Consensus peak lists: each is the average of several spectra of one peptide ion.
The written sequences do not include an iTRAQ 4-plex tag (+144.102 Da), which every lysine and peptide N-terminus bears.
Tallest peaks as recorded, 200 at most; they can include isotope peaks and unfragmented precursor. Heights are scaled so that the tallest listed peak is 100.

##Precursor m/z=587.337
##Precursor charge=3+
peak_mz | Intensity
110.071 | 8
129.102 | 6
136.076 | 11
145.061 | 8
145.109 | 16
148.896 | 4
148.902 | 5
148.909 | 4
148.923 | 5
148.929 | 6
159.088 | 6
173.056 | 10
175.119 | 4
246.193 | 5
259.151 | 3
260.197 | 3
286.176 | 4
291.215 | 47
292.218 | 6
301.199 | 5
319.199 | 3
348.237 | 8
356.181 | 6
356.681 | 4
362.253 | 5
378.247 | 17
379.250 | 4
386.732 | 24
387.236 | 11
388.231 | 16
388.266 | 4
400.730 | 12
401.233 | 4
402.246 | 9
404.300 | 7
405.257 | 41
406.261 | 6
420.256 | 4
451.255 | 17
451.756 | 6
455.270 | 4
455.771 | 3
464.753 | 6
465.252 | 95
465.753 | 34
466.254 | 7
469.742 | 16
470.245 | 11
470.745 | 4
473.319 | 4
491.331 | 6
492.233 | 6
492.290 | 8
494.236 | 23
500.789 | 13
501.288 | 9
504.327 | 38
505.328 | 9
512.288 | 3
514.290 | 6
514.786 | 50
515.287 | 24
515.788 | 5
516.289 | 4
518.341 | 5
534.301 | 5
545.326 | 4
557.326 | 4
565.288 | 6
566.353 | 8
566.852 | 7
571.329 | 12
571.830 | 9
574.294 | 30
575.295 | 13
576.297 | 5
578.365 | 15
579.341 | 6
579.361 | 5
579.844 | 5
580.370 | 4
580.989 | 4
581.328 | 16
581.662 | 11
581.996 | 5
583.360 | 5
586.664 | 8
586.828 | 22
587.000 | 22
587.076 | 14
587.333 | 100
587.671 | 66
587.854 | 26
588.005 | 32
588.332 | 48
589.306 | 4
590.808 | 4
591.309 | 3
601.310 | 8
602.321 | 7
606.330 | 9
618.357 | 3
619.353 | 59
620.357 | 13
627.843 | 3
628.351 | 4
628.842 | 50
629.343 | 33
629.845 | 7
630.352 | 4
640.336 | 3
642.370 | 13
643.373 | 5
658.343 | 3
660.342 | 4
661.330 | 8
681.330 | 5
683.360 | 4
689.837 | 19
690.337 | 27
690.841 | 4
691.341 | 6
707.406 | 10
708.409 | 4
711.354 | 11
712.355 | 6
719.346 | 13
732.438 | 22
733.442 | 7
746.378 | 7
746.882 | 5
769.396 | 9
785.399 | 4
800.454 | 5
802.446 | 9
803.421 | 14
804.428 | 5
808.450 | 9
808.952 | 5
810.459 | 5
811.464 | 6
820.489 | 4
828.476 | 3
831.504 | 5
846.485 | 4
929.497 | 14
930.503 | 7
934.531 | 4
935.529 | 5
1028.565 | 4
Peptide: YKGYEVLDVNK (prob. 99%)
Mods: only the fixed ones
Chemical formula: C73[13C]9H130N17[15N]3O22
Calculated monoisotopic mass: 1758.9882 Da
Backbone bonds with an ion: 8 of 10
Marked peaks: imm(Y) at 136.076; tag ion at 145.109; y1+ at 291.215; y1+ 13C at 292.218; b3++ at 319.199; y2-NH3+ at 388.231; b4++ at 400.730; b4++ 13C at 401.233; y2+ at 405.257; y2+ 13C at 406.261; b5++ at 465.252; b5++ 13C at 465.753; b5++ 13C2 at 466.254; y3+ at 504.327; y3+ 13C at 505.328; b6++ at 514.786; b6++ 13C at 515.287; b6++ 13C2 at 515.788; b6++ 13C3 at 516.289; b7++ at 571.329; b7++ 13C at 571.830; precursor-H2O+++ at 581.328; precursor-H2O+++ 13C at 581.662; precursor-H2O+++ 13C2 at 581.996; precursor+++ at 587.333; precursor+++ 13C at 587.671; precursor+++ 13C2 at 588.005; precursor+++ 13C3 at 588.332; y4-NH3+ at 602.321; y4+ at 619.353; y4+ 13C at 620.357; b8++ at 628.842; b8++ 13C at 629.343; b8++ 13C2 at 629.845; b8++ 13C3 at 630.352; y5+ at 732.438; y5+ 13C at 733.442; b4+ at 800.454; y6+ at 831.504; b5+ at 929.497; b5+ 13C at 930.503; b6+ at 1028.565

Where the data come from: The sample was sourced from Plasmodium falciparum. Fragment ions were generated by HCD.